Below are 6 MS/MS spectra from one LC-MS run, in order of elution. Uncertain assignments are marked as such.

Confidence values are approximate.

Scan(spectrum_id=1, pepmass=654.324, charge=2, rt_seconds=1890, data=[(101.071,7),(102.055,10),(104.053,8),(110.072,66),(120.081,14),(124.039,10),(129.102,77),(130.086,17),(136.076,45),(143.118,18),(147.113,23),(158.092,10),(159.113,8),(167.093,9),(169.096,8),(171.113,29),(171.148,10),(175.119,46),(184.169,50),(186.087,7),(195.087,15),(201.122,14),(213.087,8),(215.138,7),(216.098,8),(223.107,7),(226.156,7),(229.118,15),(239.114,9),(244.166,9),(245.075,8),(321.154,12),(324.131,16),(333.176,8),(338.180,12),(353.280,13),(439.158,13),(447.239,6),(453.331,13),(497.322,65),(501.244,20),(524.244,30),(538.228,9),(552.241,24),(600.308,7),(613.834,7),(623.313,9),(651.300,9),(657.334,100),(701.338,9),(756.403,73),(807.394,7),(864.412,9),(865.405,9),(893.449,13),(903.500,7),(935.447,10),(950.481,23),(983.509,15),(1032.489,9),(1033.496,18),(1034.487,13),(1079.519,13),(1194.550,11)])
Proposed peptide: IDEGHVGVYYR
Conf.: 99%
PTMs: none | Elemental formula: C59H86N16O18 | Monoisotopic mass: 1306.6306 Da | Backbone bonds with an ion: 10 of 10 | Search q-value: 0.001
Annotation: 102.055 -> imm E | 110.072 -> imm H | 136.076 -> imm Y | 158.092 -> y1-NH3 | 167.093 -> int GH-CO | 175.119 -> y1 | 195.087 -> int GH | 201.122 -> a2 | 229.118 -> b2 | 245.075 -> int DE | 321.154 -> y2-NH3 | 324.131 -> int EGH | 338.180 -> y2 | 439.158 -> int DEGH | 447.239 -> y7++ | 501.244 -> y3 | 524.244 -> a5 | 552.241 -> b5 | 600.308 -> y4 | 623.313 -> a6 | 651.300 -> b6 | 657.334 -> y5 | 756.403 -> y6 | 807.394 -> b8 | 893.449 -> y7 | 950.481 -> y8 | 1079.519 -> y9 | 1194.550 -> y10

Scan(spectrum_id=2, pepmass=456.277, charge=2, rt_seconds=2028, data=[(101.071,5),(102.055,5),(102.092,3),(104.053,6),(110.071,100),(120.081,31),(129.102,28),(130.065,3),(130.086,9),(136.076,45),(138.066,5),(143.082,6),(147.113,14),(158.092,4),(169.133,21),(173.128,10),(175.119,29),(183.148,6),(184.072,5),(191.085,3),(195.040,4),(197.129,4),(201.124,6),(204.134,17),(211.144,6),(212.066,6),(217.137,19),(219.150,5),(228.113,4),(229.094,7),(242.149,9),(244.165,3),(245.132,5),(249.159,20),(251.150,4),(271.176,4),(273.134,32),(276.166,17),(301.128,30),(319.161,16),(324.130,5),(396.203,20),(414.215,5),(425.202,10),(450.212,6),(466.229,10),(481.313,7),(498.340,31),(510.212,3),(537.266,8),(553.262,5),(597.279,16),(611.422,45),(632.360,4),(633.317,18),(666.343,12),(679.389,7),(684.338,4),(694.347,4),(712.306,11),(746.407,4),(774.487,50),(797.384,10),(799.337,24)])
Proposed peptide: HYLPIIR
Conf.: 25%
Not ruled out: HYIPIIR, 25%
The I/L forms fit the peaks equally well.
Annotation, taking the likeliest candidate: 110.071 -> imm H | 136.076 -> imm Y | 158.092 -> y1-NH3 | 175.119 -> y1 | 183.148 -> int LP-CO | 211.144 -> int LP | 271.176 -> y2-NH3 | 273.134 -> a2 | 301.128 -> b2 | 396.203 -> b3-H2O | 414.215 -> b3 | 481.313 -> y4-NH3 | 498.340 -> y4 | 611.422 -> y5 | 774.487 -> y6

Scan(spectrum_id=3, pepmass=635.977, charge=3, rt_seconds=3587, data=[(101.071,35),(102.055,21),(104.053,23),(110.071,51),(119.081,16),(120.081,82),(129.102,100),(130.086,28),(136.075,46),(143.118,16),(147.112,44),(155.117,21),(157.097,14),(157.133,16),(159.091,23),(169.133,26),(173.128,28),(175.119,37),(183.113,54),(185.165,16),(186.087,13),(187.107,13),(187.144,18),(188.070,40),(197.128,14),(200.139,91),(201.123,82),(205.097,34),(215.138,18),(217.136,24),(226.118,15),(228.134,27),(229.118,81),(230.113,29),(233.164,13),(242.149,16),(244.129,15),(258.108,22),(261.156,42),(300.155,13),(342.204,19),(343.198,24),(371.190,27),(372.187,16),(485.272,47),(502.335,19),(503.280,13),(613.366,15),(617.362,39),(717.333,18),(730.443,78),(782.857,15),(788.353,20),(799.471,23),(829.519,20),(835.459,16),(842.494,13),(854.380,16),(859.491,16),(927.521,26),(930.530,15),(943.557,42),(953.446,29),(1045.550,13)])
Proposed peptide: LDLMDDGTDAKDILENK
Conf.: 99%
PTMs: none | Elemental formula: C79H132N20O32S | Monoisotopic mass: 1904.9037 Da | Backbone bonds with an ion: 9 of 16 | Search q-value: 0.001
Annotation: 102.055 -> imm E | 104.053 -> imm M | 129.102 -> y1-H2O | 130.086 -> y1-NH3 | 147.112 -> y1 | 201.123 -> a2 | 229.118 -> b2 | 244.129 -> y2-NH3 | 261.156 -> y2 | 342.204 -> b3 | 372.187 -> y3-H2O | 485.272 -> y4-H2O | 503.280 -> y4 | 717.333 -> y13++ | 782.857 -> y14++ | 859.491 -> y7 | 930.530 -> y8 | 1045.550 -> y9

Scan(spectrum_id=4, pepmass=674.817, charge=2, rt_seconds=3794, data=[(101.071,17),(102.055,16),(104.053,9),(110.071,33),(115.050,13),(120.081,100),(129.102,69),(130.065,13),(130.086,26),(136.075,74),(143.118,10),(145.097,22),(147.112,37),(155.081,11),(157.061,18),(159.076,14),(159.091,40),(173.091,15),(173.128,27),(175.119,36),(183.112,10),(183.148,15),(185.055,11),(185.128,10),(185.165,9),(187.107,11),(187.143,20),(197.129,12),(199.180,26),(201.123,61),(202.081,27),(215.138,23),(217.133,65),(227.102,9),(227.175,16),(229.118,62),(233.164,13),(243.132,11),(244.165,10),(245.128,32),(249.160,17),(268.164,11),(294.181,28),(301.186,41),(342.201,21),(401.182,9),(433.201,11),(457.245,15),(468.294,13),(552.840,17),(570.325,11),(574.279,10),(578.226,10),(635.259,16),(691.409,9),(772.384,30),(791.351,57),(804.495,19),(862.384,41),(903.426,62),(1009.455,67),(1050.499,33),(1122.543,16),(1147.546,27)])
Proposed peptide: no reliable match

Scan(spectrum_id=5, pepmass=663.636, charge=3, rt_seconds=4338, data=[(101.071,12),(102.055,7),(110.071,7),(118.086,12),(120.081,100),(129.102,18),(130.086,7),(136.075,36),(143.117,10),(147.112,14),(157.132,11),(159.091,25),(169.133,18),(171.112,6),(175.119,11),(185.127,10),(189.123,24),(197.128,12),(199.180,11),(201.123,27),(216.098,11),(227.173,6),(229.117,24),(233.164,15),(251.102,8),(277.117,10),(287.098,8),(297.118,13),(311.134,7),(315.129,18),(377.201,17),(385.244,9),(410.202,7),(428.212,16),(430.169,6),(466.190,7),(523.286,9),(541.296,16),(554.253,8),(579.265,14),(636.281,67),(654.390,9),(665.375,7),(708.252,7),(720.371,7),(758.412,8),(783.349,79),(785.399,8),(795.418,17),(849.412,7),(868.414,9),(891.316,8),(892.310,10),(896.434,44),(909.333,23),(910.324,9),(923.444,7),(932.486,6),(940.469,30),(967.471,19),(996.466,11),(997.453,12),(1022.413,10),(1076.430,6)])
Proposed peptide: YDWQDSNLALFGSDTEK
Conf.: 99%
PTMs: none | Elemental formula: C88H125N21O32 | Monoisotopic mass: 1987.8800 Da | Backbone bonds with an ion: 9 of 16 | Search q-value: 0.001
Annotation: 101.071 -> imm Q | 102.055 -> imm E | 120.081 -> imm F | 129.102 -> y1-H2O | 130.086 -> y1-NH3 | 136.075 -> imm Y | 147.112 -> y1 | 157.132 -> int LA-CO | 159.091 -> imm W | 185.127 -> int LA | 251.102 -> a2 | 377.201 -> y3 | 430.169 -> int DWQ | 579.265 -> y5 | 636.281 -> y6 | 708.252 -> b5 | 783.349 -> y7 | 891.316 -> b7-H2O | 892.310 -> b7-NH3 | 896.434 -> y8 | 909.333 -> b7 | 967.471 -> y9 | 1022.413 -> b8 | 1076.430 -> b9-NH3

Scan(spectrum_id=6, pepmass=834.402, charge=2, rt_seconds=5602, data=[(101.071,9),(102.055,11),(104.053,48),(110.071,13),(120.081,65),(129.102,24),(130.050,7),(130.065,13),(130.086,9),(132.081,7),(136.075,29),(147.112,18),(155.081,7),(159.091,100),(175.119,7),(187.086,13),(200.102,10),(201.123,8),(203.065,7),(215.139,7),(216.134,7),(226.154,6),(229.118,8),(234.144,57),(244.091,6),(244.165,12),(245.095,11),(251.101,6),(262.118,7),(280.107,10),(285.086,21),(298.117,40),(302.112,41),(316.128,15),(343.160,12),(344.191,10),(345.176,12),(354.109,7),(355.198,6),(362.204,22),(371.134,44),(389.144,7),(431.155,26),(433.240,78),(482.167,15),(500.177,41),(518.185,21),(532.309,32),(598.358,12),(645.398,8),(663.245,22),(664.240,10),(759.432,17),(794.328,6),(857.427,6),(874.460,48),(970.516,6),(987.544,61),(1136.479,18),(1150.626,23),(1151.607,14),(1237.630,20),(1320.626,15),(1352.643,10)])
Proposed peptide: [+42.0106]-SWDSYVDNLIAQSK
Conf.: 99%
PTMs: acetylation on the N-terminus | Elemental formula: C74H110N18O26 | Monoisotopic mass: 1666.7839 Da | Backbone bonds with an ion: 9 of 13 | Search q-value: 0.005
Annotation: 101.071 -> imm Q | 102.055 -> a1 | 129.102 -> y1-H2O | 130.050 -> b1 | 130.086 -> y1-NH3 | 136.075 -> imm Y | 147.112 -> y1 | 159.091 -> imm W | 200.102 -> int AQ | 203.065 -> int DS | 216.134 -> y2-H2O | 234.144 -> y2 | 251.101 -> int SY | 298.117 -> b2-H2O | 302.112 -> int WD | 316.128 -> b2 | 343.160 -> int DNL | 344.191 -> y3-H2O | 345.176 -> y3-NH3 | 362.204 -> y3 | 371.134 -> int WDS-H2O | 389.144 -> int WDS | 431.155 -> b3 | 433.240 -> y4 | 500.177 -> b4-H2O | 518.185 -> b4 | 663.245 -> b5-H2O | 970.516 -> y9-NH3 | 987.544 -> y9 | 1237.630 -> y11 | 1352.643 -> y12

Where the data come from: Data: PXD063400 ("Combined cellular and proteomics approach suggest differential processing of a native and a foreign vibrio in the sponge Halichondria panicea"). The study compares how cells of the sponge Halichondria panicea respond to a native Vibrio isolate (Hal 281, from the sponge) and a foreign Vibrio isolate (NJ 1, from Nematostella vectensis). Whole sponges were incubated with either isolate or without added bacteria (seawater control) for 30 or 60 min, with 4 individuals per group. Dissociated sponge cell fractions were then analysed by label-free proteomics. Sample conditions: organism: Halichondria panicea; material: dissociated sponge cells. The proteins were cleaved with trypsin. The fragmentation method was HCD, and the measurements were made on Q Exactive Plus.